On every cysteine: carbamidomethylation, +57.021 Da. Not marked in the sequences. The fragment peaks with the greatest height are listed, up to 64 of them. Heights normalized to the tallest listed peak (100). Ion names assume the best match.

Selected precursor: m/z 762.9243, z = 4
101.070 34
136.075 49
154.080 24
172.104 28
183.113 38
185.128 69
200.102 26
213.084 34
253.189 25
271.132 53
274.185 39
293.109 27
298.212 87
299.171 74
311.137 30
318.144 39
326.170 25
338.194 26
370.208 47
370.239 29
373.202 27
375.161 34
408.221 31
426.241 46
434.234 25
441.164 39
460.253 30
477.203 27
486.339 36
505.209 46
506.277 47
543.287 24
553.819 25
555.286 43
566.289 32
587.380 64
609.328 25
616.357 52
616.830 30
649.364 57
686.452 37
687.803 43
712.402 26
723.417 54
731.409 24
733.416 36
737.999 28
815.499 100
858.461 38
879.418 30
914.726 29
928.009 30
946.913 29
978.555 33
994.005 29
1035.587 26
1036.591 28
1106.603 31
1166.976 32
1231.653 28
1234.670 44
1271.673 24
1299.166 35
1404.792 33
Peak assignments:
m/z 274.185: y(2) +VR
m/z 486.339: y(4) +VL
m/z 587.380: y(5) +T
m/z 686.452: y(6) +V
m/z 815.499: y(7) +E
m/z 978.555: y(8) +Y
m/z 1035.587: y(9) +G
m/z 1106.603: y(10) +A
m/z 553.819: y(10)²⁺
m/z 1234.670: y(11) +Q
m/z 1404.792: y(13) +AV
m/z 185.128: b(2) +IA
m/z 298.212: b(3) +I
m/z 731.409: b(8)
m/z 1231.653: b(13)
m/z 370.239: y(3)-NH3
m/z 609.328: y(11)-NH3²⁺
m/z 1036.591: y(20)-NH3²⁺
m/z 299.171: int. QAV
m/z 370.208: int. AQAV
m/z 101.070: imm. Q
m/z 136.075: imm. Y
Shortlist:
#1 IAIFGATGQTGLTTLAQAVQAGYEVTVLVR, probability 90%
Mods: none; Monoisotopic mass: 3047.6655 Da; Precursor mass error: +0.8 ppm; Share of listed intensity explained: 40%; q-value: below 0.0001; Source protein: Flavin reductase (NADPH) (BLVRB, P30043); Residues: 6-35; Taxon: Homo sapiens; Precursor neutral mass: 3047.668 Da; Order not fixed by the main ion series: I1-A2, F4-G8, Q9-T13, T14-Q17, A18-V19, V27-L28, V29-R30

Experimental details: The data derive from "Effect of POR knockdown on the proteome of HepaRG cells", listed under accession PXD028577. Sample: Homo sapiens. Experimental condition: strain: HepaRG; material: differentiated HepaRG cells. The sample was digested using trypsin. The peptides were measured on 6550 iFunnel Q-TOF LC/MS.